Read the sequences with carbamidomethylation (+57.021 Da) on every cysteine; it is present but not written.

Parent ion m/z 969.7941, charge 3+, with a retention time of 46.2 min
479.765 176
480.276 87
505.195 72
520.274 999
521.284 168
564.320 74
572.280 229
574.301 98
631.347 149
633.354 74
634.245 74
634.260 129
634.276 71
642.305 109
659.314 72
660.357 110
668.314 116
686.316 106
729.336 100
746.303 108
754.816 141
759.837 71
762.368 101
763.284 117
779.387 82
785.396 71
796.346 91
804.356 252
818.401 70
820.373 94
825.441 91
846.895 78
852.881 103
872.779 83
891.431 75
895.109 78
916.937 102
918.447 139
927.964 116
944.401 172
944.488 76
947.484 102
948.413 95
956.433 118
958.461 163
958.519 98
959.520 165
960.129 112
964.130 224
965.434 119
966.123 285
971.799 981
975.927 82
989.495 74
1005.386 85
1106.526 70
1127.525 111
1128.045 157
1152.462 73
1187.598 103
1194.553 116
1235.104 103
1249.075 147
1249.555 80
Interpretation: NDQFEEQNFLNEVLDNPDLIPEFK
Conf.: probable
Mods: none; Calculated mass: 2906.3610 Da; Precursor error: -0.2 ppm; Matched intensity: 23%; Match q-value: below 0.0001
Explained peaks:
- 479.765: y8²⁺
- 505.195: b4
- 520.274: y4
- 633.354: y5
- 634.245: b5
- 763.284: b6
- 958.519: y8
- 964.130: p-NH3³⁺
- 1005.386: b8
- 1152.462: b9
- 1187.598: y10

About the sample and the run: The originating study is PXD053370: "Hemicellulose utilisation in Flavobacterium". Sample: Flavobacterium sp. F52. Sample conditions: material: whole cells; medium: minimal A medium with glucose. Digestion enzyme: trypsin. Instrument: Orbitrap Fusion.